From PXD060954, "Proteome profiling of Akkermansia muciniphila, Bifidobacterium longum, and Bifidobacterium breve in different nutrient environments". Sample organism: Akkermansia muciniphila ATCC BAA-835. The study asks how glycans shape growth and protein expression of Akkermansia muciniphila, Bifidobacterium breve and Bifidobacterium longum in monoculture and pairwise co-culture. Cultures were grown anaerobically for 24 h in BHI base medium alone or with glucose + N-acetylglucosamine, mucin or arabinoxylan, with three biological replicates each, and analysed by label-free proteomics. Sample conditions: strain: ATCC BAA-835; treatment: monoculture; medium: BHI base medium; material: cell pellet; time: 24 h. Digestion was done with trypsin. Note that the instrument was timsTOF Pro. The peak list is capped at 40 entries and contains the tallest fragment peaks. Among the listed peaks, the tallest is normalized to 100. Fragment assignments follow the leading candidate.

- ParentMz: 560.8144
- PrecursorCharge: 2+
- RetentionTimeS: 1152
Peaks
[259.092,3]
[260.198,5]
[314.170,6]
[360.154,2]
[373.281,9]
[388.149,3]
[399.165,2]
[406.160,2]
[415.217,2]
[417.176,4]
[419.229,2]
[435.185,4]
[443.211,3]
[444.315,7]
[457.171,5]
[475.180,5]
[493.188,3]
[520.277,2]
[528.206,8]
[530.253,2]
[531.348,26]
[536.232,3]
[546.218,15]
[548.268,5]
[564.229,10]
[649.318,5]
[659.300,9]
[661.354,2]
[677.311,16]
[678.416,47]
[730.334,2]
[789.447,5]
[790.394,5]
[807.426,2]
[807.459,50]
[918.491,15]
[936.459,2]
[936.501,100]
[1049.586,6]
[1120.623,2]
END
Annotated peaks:
| m/z | ion |
|---|---|
| 260.198 | y2 |
| 373.281 | y3 |
| 444.315 | y4 |
| 531.348 | y5 |
| 678.416 | y6 |
| 807.459 | y7 |
| 936.501 | y8 |
| 1049.586 | y9 |
| 314.170 | b3 |
| 443.211 | b4 |
| 677.311 | b6 |
| 789.447 | y7-18 |
| 918.491 | y8-18 |
| 659.300 | b6-18 |
| 730.334 | b7-18 |
| 415.217 | a4 |
| 649.318 | a6 |
| 1120.623 | parent |
| 259.092 | internal EE |
| 388.149 | internal EEF-18 |
| 406.160 | internal EEF |
| 419.229 | internal FSAI |
| 435.185 | internal EFSA |
| 493.188 | internal EEFS |
Candidates:
  AIEEFSAIIK (confident)
Elemental formula: C52H85N11O16
Calculated mass: 1119.6176 Da
Precursor error: -3.0 ppm
Cleavages seen: 8 of 9
Taxon: Akkermansia muciniphila
Precursor neutral mass: 1119.614 Da
Residues whose order the peaks leave open: I9-K10